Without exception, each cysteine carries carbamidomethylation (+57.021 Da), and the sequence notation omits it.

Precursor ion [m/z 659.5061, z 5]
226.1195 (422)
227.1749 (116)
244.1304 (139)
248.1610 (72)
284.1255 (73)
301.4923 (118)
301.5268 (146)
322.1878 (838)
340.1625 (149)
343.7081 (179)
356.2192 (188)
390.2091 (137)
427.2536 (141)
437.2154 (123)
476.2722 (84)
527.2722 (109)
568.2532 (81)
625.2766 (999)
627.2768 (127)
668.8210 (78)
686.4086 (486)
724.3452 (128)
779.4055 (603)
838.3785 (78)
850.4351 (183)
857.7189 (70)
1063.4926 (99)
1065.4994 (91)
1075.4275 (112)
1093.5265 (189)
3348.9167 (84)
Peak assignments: y2 +FR at 322.1878; y3 +D at 437.2154; y4 +M at 568.2532; y5 +G at 625.2766; y6 +V at 724.3452; y7 +N at 838.3785; y9 +PQ at 1063.4926; b2 +DK at 244.1304; b10²⁺ at 527.2722; b13²⁺ +PAD at 668.8210; b20²⁺ at 1065.4994; b2-H2O at 226.1195; int. PAD at 284.1255; int. PQN at 340.1625
Ranked matches:
1. DKPVDGSRPTPADSSGYFDHTPQNVGMDFR, 90%
Chemical formula: C141H209N41O49S | Monoisotopic mass: 3292.4844 Da | Backbone bonds with an ion: 11 of 29 | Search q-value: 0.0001 | Protein match: Glutamine synthetase family protein (OGH68_09860, A0ABY6I7N5) | Protein positions: 138-167 | Measured neutral mass: 3292.494 Da

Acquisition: Source organism: Streptomyces peucetius subsp. caesius. The enzyme used for digestion was trypsin. MS instrument: Q Exactive HF | fragmentation: HCD.